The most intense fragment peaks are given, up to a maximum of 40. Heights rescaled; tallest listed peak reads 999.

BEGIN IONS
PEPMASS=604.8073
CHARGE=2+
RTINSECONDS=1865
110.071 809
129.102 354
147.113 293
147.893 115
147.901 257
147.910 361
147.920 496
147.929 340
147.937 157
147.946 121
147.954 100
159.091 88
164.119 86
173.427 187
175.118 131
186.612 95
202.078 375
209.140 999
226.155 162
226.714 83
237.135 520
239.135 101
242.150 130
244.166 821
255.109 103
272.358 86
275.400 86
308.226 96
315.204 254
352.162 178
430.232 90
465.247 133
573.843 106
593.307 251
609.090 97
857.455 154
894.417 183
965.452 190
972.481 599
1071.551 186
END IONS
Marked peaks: y1 (147.113), y2 (244.166), y3 (315.204), y4 (430.232), y7 (857.455), y8 (972.481), y9 (1071.551), b2 (237.135), b3 (352.162), b4 (465.247), b5 (593.307), b7 (894.417), b8 (965.452), y1-H2O (129.102), y2-H2O (226.155), a2 (209.140), internal LQ (242.150), immonium H (110.071), immonium W (159.091)
Candidate sequences: {"HVDLQWDAPK": "99%"}
Modifications: none
Calculated mass: 1207.5986 Da
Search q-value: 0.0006
Measured neutral mass: 1207.600 Da

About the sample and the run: The proteins had been digested by trypsin. The peptide ions were fragmented by HCD; the mass spectrometer was Orbitrap Fusion.